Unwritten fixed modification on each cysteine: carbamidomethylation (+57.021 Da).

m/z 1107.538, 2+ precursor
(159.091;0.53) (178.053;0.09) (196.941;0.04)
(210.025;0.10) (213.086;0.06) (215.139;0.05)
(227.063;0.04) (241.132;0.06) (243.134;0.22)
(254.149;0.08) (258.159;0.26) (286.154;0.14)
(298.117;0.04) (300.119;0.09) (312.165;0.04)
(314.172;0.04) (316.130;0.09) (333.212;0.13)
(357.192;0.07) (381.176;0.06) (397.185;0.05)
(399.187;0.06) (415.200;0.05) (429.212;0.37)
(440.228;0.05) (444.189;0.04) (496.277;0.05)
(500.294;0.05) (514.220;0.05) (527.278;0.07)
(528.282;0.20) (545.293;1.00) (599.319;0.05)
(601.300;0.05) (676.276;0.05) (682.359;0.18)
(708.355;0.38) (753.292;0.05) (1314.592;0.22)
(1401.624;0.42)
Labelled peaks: 333.212 y3; 545.293 y5; 708.355 y6; 1314.592 y13; 1401.624 y14; 243.134 b2; 429.212 b3; 528.282 b4; 599.319 b5; 527.278 y5-H2O; 682.359 b6-H2O; 215.139 a2; 213.086 int PD; 258.159 int WV-CO; 286.154 int WV; 298.117 int EW-H2O; 300.119 int PDS; 316.130 int EW; 357.192 int WVA; 397.185 int EWV-H2O; 399.187 int PDSV; 415.200 int EWV; 159.091 Imm-W
Peptide call: LEWVATISGGGGNTYYPDSVK (confidence 90%)
Elemental formula: C100H148N24O33 | Calculated mass: 2213.0641 Da | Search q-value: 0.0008 | From protein: Immunoglobulin heavy variable 5-9 (Ighv5-9, A0A075B5Q2) | Location: 64-84 | Taxon: Mus musculus | Observed mass: 2213.061 Da | Order not shown by the fragments: L1-E2, T6-I7, G9-Y15, P17-D18, S19-K21

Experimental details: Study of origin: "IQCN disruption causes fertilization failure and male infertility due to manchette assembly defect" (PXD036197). Origin (species): Mus musculus. Sample details: strain: C57BL/6J; material: testis; time: 8 weeks of age; extract: calmodulin immunoprecipitation eluate. The protease here was trypsin. Mass spectrometer: Q Exactive HF. Processing: isotope clusters collapsed and converted to charge 1; other peaks left as measured.